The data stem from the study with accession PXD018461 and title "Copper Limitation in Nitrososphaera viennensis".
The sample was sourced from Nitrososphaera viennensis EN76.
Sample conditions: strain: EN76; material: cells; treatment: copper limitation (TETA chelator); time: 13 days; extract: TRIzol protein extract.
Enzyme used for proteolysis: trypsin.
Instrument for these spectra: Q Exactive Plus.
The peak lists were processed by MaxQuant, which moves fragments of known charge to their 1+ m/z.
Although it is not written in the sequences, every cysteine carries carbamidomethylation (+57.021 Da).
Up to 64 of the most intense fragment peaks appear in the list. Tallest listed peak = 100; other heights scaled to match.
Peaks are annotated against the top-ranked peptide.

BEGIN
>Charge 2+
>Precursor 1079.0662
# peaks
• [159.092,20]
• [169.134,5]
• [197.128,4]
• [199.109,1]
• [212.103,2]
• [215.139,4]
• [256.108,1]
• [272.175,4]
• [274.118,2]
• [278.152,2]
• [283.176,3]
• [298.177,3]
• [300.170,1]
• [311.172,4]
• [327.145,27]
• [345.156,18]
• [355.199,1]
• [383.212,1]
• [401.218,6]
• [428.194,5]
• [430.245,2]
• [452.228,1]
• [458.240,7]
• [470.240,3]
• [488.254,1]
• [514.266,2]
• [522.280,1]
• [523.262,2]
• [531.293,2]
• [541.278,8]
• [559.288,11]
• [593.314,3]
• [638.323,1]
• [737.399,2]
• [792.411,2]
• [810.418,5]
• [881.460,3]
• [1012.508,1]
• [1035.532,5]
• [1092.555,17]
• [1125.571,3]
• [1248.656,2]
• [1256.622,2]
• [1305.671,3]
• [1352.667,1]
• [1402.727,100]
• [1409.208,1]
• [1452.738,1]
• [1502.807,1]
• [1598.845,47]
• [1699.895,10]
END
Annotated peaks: y2 = 278.152, y4 = 522.280, y5 = 593.314, y9 = 1035.532, y10 = 1092.555, y12 = 1248.656, y13 = 1305.671, y14 = 1402.727, y16 = 1598.845, y17 = 1699.895, b3 = 345.156, b4 = 458.240, b5 = 559.288, b3-H2O = 327.145, b5-H2O = 541.278, b7-H2O = 737.399, a4 = 430.245, a5 = 531.293, int PV-CO = 169.134, int PV = 197.128, int TP = 199.109, int PGG = 212.103, int IT = 215.139, int SW-H2O = 256.108, int WI-CO = 272.175, int SW = 274.118, int TPV = 298.177, int WI = 300.170, int VPGG = 311.172, int WIT = 401.218, int SWIT = 488.254, int PMTIA = 514.266, immonium W = 159.092
Top candidate: ASWITPVPGGVGPMTIAMLMK
Confidence in the match: 0.99
Chemical formula: C98H161N23O25S3
Calculated mass: 2156.1196 Da
Error: -0.8 ppm
Matched intensity: 89%
Bond coverage: 11 of 20
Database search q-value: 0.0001
Protein match: Bifunctional protein FolD (folD, A0A060HIF3)
Location: 253-273
Observed mass: 2156.118 Da